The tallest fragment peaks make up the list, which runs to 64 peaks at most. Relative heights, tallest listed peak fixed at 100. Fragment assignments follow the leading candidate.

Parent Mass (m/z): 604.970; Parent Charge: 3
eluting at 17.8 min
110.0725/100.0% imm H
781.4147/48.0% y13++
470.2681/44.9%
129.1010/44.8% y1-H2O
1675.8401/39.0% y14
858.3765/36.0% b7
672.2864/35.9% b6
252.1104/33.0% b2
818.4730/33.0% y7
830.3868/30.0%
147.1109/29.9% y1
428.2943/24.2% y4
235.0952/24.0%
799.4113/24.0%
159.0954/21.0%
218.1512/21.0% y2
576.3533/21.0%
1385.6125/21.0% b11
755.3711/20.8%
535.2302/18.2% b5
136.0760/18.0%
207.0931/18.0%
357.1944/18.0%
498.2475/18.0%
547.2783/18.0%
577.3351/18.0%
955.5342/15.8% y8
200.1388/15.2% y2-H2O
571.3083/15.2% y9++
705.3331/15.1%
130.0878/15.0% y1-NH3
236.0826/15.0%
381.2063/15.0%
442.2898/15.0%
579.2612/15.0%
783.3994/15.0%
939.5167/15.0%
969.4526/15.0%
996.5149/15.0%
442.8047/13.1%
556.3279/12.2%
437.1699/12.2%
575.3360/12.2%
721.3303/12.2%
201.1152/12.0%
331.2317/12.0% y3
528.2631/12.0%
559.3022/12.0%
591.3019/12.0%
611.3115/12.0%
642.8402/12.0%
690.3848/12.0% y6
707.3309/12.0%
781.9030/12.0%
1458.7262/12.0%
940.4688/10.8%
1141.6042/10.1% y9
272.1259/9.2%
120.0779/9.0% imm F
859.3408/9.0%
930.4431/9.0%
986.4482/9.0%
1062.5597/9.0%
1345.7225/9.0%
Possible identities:
1) HNGPEHWHKDFPIAK - confident
Modifications: none; Elemental formula: C84H117N25O21; Theoretical neutral mass: 1811.8856 Da; Species: Homo sapiens; Measured neutral mass: 1811.888 Da

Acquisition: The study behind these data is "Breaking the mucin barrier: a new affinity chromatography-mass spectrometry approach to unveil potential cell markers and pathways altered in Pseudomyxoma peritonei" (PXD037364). The study's record names Homo sapiens and Trypanosoma cruzi cruzi. Protease: trypsin. Tandem mass spectra were obtained on TripleTOF 6600.